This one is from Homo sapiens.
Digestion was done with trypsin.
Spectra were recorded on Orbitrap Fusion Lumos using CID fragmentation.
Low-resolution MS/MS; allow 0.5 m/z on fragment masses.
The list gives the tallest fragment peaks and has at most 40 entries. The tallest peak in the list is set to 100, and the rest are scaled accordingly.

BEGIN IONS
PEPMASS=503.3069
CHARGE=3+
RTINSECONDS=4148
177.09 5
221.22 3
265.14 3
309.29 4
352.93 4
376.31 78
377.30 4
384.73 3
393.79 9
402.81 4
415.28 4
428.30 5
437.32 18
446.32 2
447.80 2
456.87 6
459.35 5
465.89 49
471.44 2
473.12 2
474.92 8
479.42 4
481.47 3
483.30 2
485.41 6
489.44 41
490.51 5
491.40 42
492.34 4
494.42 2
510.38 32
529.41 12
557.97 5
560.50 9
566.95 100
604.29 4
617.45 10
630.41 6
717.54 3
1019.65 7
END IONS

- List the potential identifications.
  1. (tmt)-SLVTSSSGALK(tmt) [99%]

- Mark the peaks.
  566.95: b10 2+, 376.31: y1, 465.89: b8-H2O 2+, 489.44: y2, 510.38: b9 2+, 437.32: b7-H2O 2+, 529.41: b3, 617.45: y4, 393.79: b6-H2O 2+, 560.50: y3, 474.92: b8 2+, 1019.65: b9, 630.41: b4, 557.97: b10-H2O 2+, 377.30: y1 M+1, 402.81: b6 2+, 352.93: y5 2+, 309.29: y4 2+, 717.54: b5, 481.47: y8-H2O 2+, 446.32: b7 2+, 471.44: y2-H2O

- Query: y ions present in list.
  y1, y2, y3, y4 and y5.

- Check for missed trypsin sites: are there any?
  None present.

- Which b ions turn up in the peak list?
  b3, b4, b5, b6, b7, b8, b9 and b10.

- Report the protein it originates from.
  Tubulin epsilon chain (TUBE1, Q9UJT0), residues 238 to 248.